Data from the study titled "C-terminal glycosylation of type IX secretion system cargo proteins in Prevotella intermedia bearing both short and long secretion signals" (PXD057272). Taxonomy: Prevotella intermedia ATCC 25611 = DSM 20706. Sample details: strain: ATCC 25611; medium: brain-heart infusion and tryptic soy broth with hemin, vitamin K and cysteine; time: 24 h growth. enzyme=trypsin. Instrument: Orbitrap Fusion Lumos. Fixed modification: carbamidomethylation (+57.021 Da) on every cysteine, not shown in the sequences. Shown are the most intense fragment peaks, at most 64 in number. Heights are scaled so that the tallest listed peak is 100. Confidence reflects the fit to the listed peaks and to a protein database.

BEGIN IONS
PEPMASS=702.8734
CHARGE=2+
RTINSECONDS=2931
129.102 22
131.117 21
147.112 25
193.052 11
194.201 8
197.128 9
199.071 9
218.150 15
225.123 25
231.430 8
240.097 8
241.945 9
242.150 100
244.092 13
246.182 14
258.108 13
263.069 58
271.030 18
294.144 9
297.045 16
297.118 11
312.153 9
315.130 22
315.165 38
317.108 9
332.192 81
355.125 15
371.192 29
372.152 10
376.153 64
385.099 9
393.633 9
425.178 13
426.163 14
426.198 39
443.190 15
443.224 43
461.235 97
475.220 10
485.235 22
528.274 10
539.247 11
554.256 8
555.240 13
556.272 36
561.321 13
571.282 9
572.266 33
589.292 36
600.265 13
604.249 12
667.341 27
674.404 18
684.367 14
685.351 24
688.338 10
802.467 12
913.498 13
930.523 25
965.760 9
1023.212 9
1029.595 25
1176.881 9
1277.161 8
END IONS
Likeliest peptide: M[Oxidation]DLVQQLSDIVK
ID confidence: confident, 99%
Modified residues: oxidation on M1
Molecular formula: C60H105N15O21S
Monoisotopic mass: 1403.7330 Da
Precursor error: -0.5 ppm
Explained intensity: 25%
Backbone bonds with an ion: 8 of 11
Order taken from the database: M1-D2, S8-I10
Fragment assignments:
- b(3), 376.15
- b(2), 263.07
- b(6)-64, 667.34
- y(1), 147.11
- y(9), 1029.60
- y(8), 930.52
- y(1)-18, 129.10
- y(6), 674.40
- y(2), 246.18
- y(8)-17, 913.50
- y(5), 561.32
- y(7), 802.47
- b(4), 475.22
- b(2)-64, 199.07
- b(3)-64, 312.15